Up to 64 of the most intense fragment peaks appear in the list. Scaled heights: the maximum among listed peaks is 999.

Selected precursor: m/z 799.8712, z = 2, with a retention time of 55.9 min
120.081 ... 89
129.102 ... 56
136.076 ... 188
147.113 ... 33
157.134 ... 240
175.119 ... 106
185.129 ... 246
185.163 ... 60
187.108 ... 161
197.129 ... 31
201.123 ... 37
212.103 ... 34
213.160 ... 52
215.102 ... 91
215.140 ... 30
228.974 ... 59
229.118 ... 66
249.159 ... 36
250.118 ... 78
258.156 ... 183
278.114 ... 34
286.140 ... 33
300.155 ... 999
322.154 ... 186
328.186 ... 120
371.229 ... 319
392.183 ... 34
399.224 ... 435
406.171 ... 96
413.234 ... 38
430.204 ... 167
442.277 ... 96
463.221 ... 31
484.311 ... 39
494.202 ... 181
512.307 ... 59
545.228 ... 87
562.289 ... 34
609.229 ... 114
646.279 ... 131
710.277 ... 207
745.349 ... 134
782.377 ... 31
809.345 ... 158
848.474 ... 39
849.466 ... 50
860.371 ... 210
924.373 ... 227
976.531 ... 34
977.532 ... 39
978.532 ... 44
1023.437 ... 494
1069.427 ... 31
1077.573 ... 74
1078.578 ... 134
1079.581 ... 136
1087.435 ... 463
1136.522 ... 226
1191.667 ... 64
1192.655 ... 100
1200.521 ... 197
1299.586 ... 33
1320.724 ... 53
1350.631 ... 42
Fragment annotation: 175.12: y1 +R | 322.15: y2 +M[Oxidation] | 494.20: y4 +GD | 609.23: y5 +N[Deamidated] | 710.28: y6 +T | 809.35: y7 +V | 924.37: y8 +D | 1087.44: y9 +Y | 1200.52: y10 +I | 1299.59: y11 +V | 185.13: b2 +AL | 300.16: b3 +D | 399.22: b4 +V | 512.31: b5 +I | 258.16: y2-CH4SO | 430.20: y4-CH4SO | 545.23: y5-CH4SO | 646.28: y6-CH4SO | 745.35: y7-CH4SO | 860.37: y8-CH4SO | 1023.44: y9-CH4SO | 1069.43: y9-H2O | 1136.52: y10-CH4SO | 157.13: a2 | 371.23: a4 | 484.31: a5 | 185.16: int VI-CO | 187.11: int DV-CO | 201.12: int VT | 213.16: int VI | 215.10: int DV | 229.12: int LD | 328.19: int LDV | 392.18: int IYD | 136.08: imm(Y)
Top hit: ALDVIYDVTN[Deamidated]GDM[Oxidation]R
Assignment confidence: 99%
Chemical formula: C67H107N17O26S
Error: -1.0 ppm
Backbone bonds with an ion: 11 of 13
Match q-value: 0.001
Precursor neutral mass: 1597.728 Da

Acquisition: Protease for the digest: trypsin. The spectra come from Orbitrap Exploris 480, and fragmentation was by HCD.